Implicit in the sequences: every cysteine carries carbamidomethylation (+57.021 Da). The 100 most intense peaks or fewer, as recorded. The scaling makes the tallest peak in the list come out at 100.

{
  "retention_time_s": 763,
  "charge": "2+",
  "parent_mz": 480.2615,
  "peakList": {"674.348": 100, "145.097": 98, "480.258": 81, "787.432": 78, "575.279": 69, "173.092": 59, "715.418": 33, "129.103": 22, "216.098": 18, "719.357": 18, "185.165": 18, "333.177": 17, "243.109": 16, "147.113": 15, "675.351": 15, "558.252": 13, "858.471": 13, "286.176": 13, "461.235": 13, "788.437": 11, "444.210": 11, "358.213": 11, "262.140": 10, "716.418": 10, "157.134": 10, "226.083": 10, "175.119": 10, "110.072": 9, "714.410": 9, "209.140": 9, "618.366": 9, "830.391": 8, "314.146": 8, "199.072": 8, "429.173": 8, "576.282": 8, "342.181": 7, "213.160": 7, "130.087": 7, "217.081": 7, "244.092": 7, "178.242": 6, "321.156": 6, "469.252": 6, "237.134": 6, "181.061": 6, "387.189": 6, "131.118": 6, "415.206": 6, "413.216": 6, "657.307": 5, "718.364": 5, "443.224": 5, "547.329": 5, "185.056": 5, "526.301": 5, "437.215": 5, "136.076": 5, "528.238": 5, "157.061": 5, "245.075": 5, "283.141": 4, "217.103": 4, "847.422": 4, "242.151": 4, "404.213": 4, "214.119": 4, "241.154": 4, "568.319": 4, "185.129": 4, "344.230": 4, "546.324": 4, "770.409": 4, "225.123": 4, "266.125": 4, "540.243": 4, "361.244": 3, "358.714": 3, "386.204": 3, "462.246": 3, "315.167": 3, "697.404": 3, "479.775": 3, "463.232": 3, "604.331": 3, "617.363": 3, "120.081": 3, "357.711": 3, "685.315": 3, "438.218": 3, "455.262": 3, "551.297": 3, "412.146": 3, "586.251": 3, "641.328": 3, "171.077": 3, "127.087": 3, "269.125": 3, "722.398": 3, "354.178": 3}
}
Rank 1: TAIVNQADK (confidence 99%)
Mass error: +0.1 ppm
Explained intensity: 59%
Neutral mass: 958.508 Da
Stretches of unproven order: none
Explained peaks: 674.348 is y6; 145.097 is a2; 787.432 is y7; 575.279 is y5; 173.092 is b2; 129.103 is y1-H2O; 185.165 is internal IV-CO; 333.177 is y3; 243.109 is internal NQ; 147.113 is y1; 675.351 is y6+i; 558.252 is y5-NH3; 858.471 is y8; 286.176 is b3; 461.235 is y4; 788.437 is y7+i; 444.210 is y4-NH3; 262.140 is y2; 157.134 is internal AI-CO; 314.146 is internal NQA; 429.173 is internal NQAD; 576.282 is y5+i; 342.181 is internal VNQ; 213.160 is internal IV; 130.087 is y1-NH3; 413.216 is internal VNQA; 443.224 is y4-H2O; 214.119 is internal VN; 185.129 is internal AI; 770.409 is y7-NH3; 315.167 is y3-H2O; 455.262 is internal IVNQ
Likely also present: LQDTVQEK (2+, m/z 480.75): 242.151 is b2; 404.213 is y3; 604.331 is y5; 719.357 is y6; 847.422 is y7

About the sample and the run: The sample was prepared from Moorella thermoacetica ATCC 39073. The sample: strain: ATCC 39073. Proteolysis: trypsin. Recorded with HCD fragmentation (instrument: Orbitrap Fusion Lumos).